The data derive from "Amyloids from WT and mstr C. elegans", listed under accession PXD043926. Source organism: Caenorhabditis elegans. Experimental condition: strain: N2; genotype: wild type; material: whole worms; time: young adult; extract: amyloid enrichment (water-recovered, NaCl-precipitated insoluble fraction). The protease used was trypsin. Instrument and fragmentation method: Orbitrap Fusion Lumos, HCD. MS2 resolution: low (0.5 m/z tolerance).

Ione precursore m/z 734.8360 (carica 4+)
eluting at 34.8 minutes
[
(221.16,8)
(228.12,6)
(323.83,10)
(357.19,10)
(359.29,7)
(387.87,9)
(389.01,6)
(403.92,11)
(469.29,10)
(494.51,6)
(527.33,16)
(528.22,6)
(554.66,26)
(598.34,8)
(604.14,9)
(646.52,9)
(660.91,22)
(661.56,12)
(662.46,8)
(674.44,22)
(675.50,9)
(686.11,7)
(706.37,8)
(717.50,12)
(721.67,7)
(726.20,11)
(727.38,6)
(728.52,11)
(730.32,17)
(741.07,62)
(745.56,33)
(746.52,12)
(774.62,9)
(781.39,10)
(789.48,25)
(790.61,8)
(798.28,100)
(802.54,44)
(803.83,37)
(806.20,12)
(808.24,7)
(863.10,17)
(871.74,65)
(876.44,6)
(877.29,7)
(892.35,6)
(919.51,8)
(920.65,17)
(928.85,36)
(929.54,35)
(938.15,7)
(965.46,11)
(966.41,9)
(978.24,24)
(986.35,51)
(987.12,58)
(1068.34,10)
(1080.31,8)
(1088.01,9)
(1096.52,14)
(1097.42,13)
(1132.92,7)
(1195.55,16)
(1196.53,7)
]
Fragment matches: {"806.20": "y6", "403.92": "y6 2+", "604.14": "y9 2+ +VWD", "660.91": "y10 2+ +N", "741.07": "y11 2+ +C(cam)", "798.28": "y12 2+ +N", "871.74": "y13 2+ +F", "928.85": "y14 2+ +D", "986.35": "y15 2+ +D", "1068.34": "y16 2+ +Y", "1096.52": "y17 2+ +G", "527.33": "b5", "674.44": "b6 +F", "745.56": "b7 +A", "802.54": "b8 +G", "965.46": "b9 +Y", "1195.55": "b11 +DD", "598.34": "b11 2+", "646.52": "a6", "717.50": "a7", "730.32": "precursor-H2O 4+", "528.22": "b5 iso1", "675.50": "b6 iso1", "746.52": "b7 iso1", "1196.53": "b11 iso1"}
What it could be:
1) SGRLLFAGYDDFNC(cam)NVWDSMRQER [secure]
Modified residues: carbamidomethylation on C14
Molecular formula: C126H186N38O40S2
Mass error: +0.6 ppm
Intensity explained: 55%
Observed mass: 2935.315 Da
Order taken from the database: S1-L5, V16-D18, S19-R24